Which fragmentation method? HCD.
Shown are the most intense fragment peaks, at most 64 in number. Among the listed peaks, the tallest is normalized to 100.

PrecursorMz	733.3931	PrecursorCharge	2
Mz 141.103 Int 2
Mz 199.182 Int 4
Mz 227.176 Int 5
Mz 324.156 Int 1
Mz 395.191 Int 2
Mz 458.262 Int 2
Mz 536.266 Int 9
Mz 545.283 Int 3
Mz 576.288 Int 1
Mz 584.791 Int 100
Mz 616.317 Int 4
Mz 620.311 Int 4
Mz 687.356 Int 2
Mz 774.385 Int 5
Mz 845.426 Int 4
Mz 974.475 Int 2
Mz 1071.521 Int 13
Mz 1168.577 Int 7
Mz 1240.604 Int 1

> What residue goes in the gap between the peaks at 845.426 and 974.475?
gap=129.049; residue=glutamate (E); residue mass=129.043

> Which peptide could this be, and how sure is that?
LLAPPEASAAGGAQGR
Certainty: confident
Other candidates: none

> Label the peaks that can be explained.
a2 (199.182), b2 (227.176), internal-PPE (324.156), internal-APPE (395.191), y12^2 (536.266), y6 (545.283), y13^2 (584.791), y7 (616.317), y14^2 (620.311), y8 (687.356), y9 (774.385), y10 (845.426), y11 (974.475), y12 (1071.521), y13 (1168.577)

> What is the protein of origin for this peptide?
Photoreceptor-specific nuclear receptor (NR2E3, Q9Y5X4), residues 277 to 292.

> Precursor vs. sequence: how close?
From the calculated m/z, 733.3915, an error of +2.2 ppm follows.